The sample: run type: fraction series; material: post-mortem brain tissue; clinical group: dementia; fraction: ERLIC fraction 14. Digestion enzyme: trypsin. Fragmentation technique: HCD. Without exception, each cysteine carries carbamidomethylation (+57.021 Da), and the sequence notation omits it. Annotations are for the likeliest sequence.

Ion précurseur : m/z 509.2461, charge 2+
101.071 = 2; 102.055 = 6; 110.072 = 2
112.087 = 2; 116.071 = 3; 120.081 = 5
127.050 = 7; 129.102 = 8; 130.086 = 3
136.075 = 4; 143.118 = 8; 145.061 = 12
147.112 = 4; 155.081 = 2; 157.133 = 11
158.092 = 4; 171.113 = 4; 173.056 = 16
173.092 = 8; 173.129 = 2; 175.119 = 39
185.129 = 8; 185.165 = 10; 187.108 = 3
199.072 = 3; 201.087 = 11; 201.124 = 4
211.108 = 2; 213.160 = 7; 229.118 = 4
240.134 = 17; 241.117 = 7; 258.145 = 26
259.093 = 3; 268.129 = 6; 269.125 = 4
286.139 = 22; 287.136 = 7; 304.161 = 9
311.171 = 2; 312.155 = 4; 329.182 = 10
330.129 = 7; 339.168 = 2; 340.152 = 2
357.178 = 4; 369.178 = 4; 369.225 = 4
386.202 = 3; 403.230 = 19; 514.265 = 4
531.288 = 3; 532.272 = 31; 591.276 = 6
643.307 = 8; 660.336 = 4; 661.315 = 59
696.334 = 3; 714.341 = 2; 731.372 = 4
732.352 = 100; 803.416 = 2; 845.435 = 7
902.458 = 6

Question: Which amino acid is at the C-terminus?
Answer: Arginine (R).

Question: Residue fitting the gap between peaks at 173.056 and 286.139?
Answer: The observed gap, 113.083, agrees with the residue mass of leucine or isoleucine (L/I), 113.084.

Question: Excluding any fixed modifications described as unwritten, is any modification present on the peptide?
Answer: Yes; deamidation on Q8.

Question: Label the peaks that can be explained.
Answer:
mz,ion
102.055,Imm-E
112.087,Imm-R-NH3
143.118,internal GL-CO
145.061,a(2)
157.133,internal LA-CO
158.092,y(1)-NH3
171.113,internal GL
173.056,b(2)
173.092,internal AE-CO
175.119,y(1)
185.129,internal LA
201.087,internal AE
201.124,internal EV-CO
211.108,internal EV-H2O
229.118,internal EV
258.145,a(3)
259.093,internal EE
268.129,b(3)-H2O
286.139,b(3)
287.136,y(2)-NH3
304.161,y(2)
329.182,a(4)
330.129,internal AEE
339.168,b(4)-H2O
357.178,b(4)
386.202,y(3)-NH3
403.230,y(3)
514.265,y(4)-H2O
532.272,y(4)
643.307,y(5)-H2O
661.315,y(5)
732.352,y(6)
845.435,y(7)
902.458,y(8)

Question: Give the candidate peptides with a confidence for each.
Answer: {"DGLAEEVQ(+0.98)R": "near certain"}

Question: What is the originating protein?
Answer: Alpha-internexin (INA, Q16352), residues 169 to 177.

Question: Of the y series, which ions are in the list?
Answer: y1, y2, y3, y4, y5, y6, y7 and y8.

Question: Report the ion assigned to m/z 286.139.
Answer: The ion at m/z 286.139 is b(3), corresponding to the first 3 residues (DGL), charge 1+.

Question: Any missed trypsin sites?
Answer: None were missed.